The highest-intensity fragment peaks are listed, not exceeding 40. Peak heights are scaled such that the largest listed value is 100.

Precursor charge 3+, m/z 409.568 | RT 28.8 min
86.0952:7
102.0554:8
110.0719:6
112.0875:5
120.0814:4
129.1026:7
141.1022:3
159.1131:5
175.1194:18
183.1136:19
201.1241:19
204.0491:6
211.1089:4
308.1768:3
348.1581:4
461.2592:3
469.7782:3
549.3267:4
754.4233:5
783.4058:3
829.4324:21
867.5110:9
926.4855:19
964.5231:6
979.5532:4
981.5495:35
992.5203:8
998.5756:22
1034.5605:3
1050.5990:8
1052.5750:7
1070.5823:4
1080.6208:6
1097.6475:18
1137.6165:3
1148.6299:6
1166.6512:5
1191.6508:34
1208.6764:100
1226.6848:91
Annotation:
175.1194	y1 +R
308.1768	y4^2+ +HFR
998.5756	y7 +NLR
1097.6475	y8 +V
549.3267	y8^2+
1052.5750	b8
461.2592	y3-17
754.4233	y5-17
867.5110	y6-17
981.5495	y7-17
1080.6208	y8-17
211.1089	b2-18
1034.5605	b8-18
102.0554	a1
201.1241	a2
1226.6848	precursor
86.0952	immonium L/I
110.0719	immonium H
112.0875	immonium R-17
120.0814	immonium F
Top candidate: EVNLRHFRR
Confidence in the match: 0.99
Modified residues: none; Share of listed intensity explained: 51%; Bond coverage: 4 of 8; From protein: DmX-like protein 1 (DMXL1, Q9Y485); Location: 311-319; Measured neutral mass: 1225.682 Da; Order taken from the database: N3-R5, H6-R8

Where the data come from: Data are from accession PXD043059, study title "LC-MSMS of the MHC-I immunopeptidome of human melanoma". The biological material was derived from Homo sapiens. Recorded for this sample: extract: MHC class I immunoprecipitated peptides. No protease digestion was performed before the peptides were measured. Spectrometer: orbitrap.